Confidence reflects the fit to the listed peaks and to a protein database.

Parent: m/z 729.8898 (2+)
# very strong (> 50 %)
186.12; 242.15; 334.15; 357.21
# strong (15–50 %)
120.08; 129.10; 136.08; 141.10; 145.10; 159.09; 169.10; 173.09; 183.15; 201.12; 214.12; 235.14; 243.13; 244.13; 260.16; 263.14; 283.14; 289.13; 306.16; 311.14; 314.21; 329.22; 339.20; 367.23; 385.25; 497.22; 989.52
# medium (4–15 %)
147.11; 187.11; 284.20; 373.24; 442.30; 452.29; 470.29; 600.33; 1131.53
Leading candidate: TASPLDDAVLSELK
How sure: 0.60
Neutral mass: 1457.765 Da
Fragment ions:
y1-H2O 129.10
a2 145.10
y1 147.11
b2 173.09
y11^2 600.33
y9 989.52

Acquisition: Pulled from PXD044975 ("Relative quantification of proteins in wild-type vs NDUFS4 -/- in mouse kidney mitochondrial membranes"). The sample under study is from Mus musculus. Sample conditions: material: kidney mitochondrial membranes; genotype: Ndufs4 knockout (-/-); health: Leigh syndrome model; time: age 4-5 weeks. Proteolysis was carried out with trypsin. The instrument in this experiment was Q Exactive HF; ions were fragmented by HCD.